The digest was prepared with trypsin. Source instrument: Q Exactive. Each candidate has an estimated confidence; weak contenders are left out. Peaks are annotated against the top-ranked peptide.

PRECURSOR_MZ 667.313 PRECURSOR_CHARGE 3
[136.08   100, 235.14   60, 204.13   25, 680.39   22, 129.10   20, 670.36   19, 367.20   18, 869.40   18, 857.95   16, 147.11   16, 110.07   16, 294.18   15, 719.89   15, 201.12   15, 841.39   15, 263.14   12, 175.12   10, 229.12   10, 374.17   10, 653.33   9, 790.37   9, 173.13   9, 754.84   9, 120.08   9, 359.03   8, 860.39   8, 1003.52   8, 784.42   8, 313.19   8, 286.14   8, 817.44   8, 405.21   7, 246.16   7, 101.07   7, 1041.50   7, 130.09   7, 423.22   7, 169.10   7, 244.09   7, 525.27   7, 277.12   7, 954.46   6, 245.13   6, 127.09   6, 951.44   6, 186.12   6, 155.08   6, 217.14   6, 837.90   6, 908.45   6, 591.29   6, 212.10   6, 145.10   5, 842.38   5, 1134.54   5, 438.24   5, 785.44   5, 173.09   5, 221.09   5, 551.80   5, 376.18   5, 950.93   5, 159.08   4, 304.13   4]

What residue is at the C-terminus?
Lysine, K.

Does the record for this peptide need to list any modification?
No, none.

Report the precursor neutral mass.
Multiplying (m/z − 1.00728) by 3 gives a neutral mass of 1998.917 Da.

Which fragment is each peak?
y1 +K 147.11; y2 +G 204.13; y3 +Y 367.20; y4 +A 438.24; y5 +S 525.27; y7 +GA 653.33; y9 +GM 841.39; y11 +SL 1041.50; y16^2 754.84; y17^2 +A 790.37; y19^2 +GT 869.40; y20^2 +Y 950.93; b2 +VY 263.14; y1-H2O 129.10; y1-NH3 130.09; y2-H2O 186.12; y19-H2O^2 860.39; b2-H2O 245.13; a2 235.14; internal TA-CO 145.10; internal TA-H2O 155.08; internal GT 159.08; internal TA 173.09; internal SL-CO 173.13; internal SL 201.12; internal YG 221.09; imm. H 110.07; imm. Y 136.08; y20^2 M+1 951.44

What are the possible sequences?
VYGTAGTGDHSLGMGASAYGK - confident, 99%

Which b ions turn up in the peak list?
b2.

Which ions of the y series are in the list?
y1, y2, y3, y4, y5, y7, y9, y11, y16, y17, y19 and y20.

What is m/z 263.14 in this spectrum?
For m/z 263.14, the assignment is b2: the first 2 residues (VY), charge 1+.